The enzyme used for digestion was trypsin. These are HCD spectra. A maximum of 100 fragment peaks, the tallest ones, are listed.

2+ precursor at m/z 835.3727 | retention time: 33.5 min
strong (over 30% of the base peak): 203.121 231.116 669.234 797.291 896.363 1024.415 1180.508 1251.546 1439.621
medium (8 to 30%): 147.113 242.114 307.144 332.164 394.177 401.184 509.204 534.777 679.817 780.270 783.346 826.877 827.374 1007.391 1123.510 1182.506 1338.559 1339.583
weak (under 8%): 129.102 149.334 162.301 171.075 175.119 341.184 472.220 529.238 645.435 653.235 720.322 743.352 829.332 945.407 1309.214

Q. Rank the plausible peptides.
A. MVTSAGVQVQC(cam)N(deam)SC(cam)K
Assignment confidence: high

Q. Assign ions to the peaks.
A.
  1180.508 y10
  203.121 a2
  231.116 b2
  1024.415 y8
  797.291 y6
  669.234 y5
  1251.546 y11
  1439.621 y13
  896.363 y7
  394.177 y3
  1007.391 y8-NH3
  509.204 y4
  401.184 b4-H2O
  332.164 b3
  780.270 y6-NH3
  307.144 y2
  147.113 y1
  472.220 b5-H2O
  720.322 y13²⁺
  529.238 b6-H2O
  129.102 y1-H2O